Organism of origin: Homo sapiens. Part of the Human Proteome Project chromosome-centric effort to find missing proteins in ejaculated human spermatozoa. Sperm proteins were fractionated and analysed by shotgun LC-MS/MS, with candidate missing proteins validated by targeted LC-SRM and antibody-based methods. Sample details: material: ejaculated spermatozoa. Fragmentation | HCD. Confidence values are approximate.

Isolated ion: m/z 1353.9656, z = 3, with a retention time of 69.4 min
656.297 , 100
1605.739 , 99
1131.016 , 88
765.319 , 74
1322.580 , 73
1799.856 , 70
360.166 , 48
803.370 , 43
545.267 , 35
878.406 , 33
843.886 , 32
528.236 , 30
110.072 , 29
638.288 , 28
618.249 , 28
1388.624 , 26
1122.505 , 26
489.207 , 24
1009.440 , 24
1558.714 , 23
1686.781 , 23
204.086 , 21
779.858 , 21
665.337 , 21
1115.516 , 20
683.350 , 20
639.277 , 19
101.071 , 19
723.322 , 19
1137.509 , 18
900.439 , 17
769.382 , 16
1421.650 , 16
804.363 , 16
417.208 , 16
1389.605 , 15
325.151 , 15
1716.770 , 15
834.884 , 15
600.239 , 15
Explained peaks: 360.17 y3 +HGF, 489.21 y4 +E, 618.25 y5 +E, 765.32 y6 +F, 878.41 y7 +I, 1009.44 y8 +M, 1137.51 y9 +Q, 1322.58 y11 +GQ, 1421.65 y12 +V, 1605.74 y14 +PS, 803.37 y14++, 1131.02 y21++, 683.35 b6, 1115.52 b10, 1388.62 b13 +TGN[+0.9840], 723.32 b14++ +G, 1558.71 b15 +I, 779.86 b15++, 1686.78 b16 +Q, 843.89 b16++, 1799.86 b17 +L, 900.44 b17++, 600.24 y5-H2O, 1716.77 y15-NH3, 1122.51 y21-NH3++, 665.34 b6-H2O, 834.88 b16-H2O++, 528.24 PGTSGQ internal, 101.07 immonium Q, 110.07 immonium H
Proposed peptides: {"TPFVTHPGYDTGN[+0.9840]GIQLPGTSGQQPSVGQQMIFEEHGF": 0.90}
Mods: deamidation on N13
Theoretical neutral mass: 4058.8745 Da
Mass error: +0.1 ppm
Matched intensity: 78%
Bond coverage: 17 of 37
Protein match: Fibronectin (FN1, P02751)
Protein's organism: Homo sapiens